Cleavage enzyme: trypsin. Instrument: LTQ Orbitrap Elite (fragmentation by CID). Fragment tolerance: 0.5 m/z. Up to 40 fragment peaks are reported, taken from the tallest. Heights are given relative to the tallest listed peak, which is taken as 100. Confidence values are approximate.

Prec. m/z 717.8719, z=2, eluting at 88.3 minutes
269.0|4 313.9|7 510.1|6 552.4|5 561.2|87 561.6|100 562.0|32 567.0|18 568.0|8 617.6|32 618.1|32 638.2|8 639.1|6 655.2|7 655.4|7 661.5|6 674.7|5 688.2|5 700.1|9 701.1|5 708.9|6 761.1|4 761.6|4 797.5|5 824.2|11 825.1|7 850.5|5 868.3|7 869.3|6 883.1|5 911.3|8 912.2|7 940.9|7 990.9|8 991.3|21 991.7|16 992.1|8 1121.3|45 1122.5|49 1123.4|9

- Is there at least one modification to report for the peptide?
  No modifications to list.

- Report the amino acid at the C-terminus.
  R, arginine.

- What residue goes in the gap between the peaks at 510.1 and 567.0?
  A residue mass of 57.0, that of glycine (G), matches the observed gap of 56.9.

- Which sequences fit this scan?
    SLLPLSWAGGYDR (prob. 0.99)

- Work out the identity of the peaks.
  y4	510.1
y5	567.0
y6	638.2
y7	824.2
y8	911.3
y10	1121.3
y10^2	561.6
y11^2	617.6
b3	313.9
b8	868.3
precursor-H2O^2	708.9
y5 iso1	568.0
y7 iso1	825.1